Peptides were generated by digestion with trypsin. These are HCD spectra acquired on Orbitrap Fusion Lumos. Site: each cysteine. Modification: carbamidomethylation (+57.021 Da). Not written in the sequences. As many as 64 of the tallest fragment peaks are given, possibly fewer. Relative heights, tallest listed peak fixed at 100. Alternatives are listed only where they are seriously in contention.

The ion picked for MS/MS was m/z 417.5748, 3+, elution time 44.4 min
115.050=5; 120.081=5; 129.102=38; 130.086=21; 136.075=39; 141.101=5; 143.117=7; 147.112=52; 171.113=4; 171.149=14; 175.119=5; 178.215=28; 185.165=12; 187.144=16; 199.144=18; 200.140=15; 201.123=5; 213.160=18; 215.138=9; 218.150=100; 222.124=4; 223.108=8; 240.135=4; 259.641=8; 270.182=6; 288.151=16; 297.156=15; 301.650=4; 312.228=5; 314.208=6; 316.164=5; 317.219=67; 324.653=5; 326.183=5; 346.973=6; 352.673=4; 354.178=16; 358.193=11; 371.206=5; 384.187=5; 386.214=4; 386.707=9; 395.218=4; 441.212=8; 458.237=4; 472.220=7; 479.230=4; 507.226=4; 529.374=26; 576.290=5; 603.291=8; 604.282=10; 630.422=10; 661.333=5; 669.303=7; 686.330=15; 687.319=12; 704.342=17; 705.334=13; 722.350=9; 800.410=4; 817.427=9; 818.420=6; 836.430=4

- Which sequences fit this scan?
  QK[GG]SYTLVVAK
Confidence in the match: near certain
Other candidates: none

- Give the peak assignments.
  {"y(1)": 147.11, "y(2)": 218.15, "y(3)": 317.22, "y(5)": 529.37, "y(6)": 630.42, "b(2)": 371.21, "b(3)": 458.24, "b(5)": 722.35, "y(1)-H2O": 129.10, "y(1)-NH3": 130.09, "y(2)-H2O": 200.14, "y(2)-NH3": 201.12, "b(2)-NH3": 354.18, "b(3)-NH3": 441.21, "b(4)-H2O": 603.29, "b(5)-H2O": 704.34, "b(5)-H2O^2": 352.67, "b(6)-H2O": 817.43, "internal VA-CO": 143.12, "internal VA": 171.11, "internal VV-CO": 171.15, "internal LV-CO": 185.17, "internal TL-CO": 187.14, "internal VV": 199.14, "internal LV": 213.16, "internal TL": 215.14, "internal VVA": 270.18, "internal LVV": 312.23, "internal TLV": 314.21, "Imm-Y": 136.08}